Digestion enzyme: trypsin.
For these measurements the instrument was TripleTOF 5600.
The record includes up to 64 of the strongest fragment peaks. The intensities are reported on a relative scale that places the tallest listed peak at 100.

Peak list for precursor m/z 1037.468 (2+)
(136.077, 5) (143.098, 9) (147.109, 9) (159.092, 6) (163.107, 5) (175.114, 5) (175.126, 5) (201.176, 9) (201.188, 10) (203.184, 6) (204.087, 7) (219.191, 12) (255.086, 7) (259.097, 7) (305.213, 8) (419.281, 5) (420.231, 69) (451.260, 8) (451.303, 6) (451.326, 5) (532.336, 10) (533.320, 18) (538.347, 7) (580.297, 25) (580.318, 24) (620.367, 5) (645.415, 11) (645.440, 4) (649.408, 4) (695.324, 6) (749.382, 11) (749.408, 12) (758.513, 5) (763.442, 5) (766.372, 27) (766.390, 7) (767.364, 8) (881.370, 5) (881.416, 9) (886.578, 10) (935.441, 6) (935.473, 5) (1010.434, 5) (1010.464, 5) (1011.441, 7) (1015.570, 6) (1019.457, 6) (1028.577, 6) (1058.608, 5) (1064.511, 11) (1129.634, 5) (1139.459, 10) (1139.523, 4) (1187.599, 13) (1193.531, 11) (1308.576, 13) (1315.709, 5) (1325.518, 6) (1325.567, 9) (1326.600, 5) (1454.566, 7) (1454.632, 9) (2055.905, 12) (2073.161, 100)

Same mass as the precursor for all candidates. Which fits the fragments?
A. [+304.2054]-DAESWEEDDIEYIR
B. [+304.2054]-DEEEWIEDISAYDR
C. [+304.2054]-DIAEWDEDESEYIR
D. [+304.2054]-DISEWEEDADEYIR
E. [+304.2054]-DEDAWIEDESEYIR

Pick D, [+304.2054]-DISEWEEDADEYIR. Number of matched b and y ions: 3 for A, 0 for B, 3 for C, 14 for D and 2 for E.

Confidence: 0.99
Peak annotations: immonium Y (136.077), immonium W (159.092), tag ion (305.213), y_3 (451.260), b_2 (533.320), y_4 (580.318), b_3 (620.367), y_5 (695.324), b_4 (749.408), y_6 (766.372), y_7 (881.416), b_5 (935.473), y_8 (1010.434), b_6 (1064.511), b_8 (1308.576), y_10 (1325.567), y_11 (1454.632)